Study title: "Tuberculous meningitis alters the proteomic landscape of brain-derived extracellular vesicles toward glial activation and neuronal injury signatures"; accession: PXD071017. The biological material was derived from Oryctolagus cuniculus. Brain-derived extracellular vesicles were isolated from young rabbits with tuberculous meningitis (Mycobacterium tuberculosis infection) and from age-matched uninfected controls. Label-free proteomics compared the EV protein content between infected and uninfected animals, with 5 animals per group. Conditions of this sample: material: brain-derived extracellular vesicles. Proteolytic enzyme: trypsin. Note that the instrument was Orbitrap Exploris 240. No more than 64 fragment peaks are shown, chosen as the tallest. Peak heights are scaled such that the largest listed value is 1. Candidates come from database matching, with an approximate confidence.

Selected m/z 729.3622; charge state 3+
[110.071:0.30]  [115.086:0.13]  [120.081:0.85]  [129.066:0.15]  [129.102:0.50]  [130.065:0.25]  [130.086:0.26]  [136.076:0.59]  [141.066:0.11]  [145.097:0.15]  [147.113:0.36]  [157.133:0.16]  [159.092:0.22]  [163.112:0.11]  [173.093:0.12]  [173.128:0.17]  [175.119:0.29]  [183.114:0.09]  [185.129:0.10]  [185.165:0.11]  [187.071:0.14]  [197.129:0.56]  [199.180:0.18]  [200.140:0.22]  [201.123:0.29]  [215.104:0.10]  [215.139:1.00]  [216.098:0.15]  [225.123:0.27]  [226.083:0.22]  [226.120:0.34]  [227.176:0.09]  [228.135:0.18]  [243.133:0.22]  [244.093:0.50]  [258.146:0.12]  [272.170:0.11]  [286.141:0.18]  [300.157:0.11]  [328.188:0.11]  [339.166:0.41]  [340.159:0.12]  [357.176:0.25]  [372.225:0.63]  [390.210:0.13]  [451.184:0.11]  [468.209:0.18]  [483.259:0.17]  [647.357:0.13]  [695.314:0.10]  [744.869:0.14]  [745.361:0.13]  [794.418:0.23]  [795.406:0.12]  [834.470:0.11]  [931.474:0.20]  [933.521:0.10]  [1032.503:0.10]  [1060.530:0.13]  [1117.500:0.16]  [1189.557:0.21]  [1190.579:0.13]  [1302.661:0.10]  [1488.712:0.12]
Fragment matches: 147.113 y(1) +K, 372.225 y(3) +PQ, 647.357 y(5) +FQ, 794.418 y(6) +F, 931.474 y(7) +H, 1060.530 y(8) +E, 1189.557 y(9) +E, 1302.661 y(10) +I, 1488.712 y(12) +DA, 744.869 y(12)++, 243.133 b(2) +EL, 357.176 b(3) +N, 129.102 y(1)-H2O, 130.086 y(1)-NH3, 258.146 y(2)-NH3, 483.259 y(4)-NH3, 225.123 b(2)-H2O, 339.166 b(3)-H2O, 468.209 b(4)-H2O, 215.139 a(2), 157.133 int. AI-CO, 185.129 int. AI, 187.071 int. DA, 200.140 int. LN-CO, 215.104 int. VD, 216.098 int. NE-CO, 226.083 int. NE-H2O, 226.120 int. QP, 228.135 int. LN, 244.093 int. NE, 286.141 int. VDA, 300.157 int. DAI, 328.188 int. LVD, 110.071 immonium H, 120.081 immonium F
Hits: {"ELNELVDAIEEHFFQPQK": "99%"}
Mods: none
Elemental formula: C99H148N24O32
Mass error: -2.0 ppm
Intensity explained: 65%
Cleavages seen: 11 of 17
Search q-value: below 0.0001
Source protein: Phosphoglucomutase 2 (PGM2, G1T616)
Measured neutral mass: 2185.065 Da